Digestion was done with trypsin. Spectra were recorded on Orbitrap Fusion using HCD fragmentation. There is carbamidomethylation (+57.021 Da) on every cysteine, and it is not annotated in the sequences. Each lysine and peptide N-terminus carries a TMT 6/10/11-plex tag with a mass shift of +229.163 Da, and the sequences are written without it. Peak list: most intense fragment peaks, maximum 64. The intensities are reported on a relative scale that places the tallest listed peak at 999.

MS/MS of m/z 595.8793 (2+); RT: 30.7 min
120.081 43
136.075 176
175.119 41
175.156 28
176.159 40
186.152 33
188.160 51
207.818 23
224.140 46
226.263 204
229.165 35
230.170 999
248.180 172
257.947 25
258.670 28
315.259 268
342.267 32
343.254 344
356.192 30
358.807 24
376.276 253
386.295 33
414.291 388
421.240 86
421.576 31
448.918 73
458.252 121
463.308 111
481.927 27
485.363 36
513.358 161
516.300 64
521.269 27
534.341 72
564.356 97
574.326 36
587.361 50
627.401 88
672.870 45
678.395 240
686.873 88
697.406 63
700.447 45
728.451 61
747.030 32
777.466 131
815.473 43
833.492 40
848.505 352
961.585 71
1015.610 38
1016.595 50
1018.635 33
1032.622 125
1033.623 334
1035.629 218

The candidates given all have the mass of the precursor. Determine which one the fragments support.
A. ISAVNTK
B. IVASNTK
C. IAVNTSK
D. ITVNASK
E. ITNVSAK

It's C: IAVNTSK. A count of matched b and y ions gives 4 for A, 6 for B, 11 for C, 7 for D and 5 for E.

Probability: 0.99
Fragment annotation: whole tag (230.170) | a1 (315.259) | b1 (343.254) | y1 (376.276) | a2 (386.295) | b2 (414.291) | y2 (463.308) | a3 (485.363) | b3 (513.358) | y3 (564.356) | p-NH3(2+) (587.361) | b4 (627.401) | y4 (678.395) | b5 (728.451) | y5 (777.466) | y6 (848.505)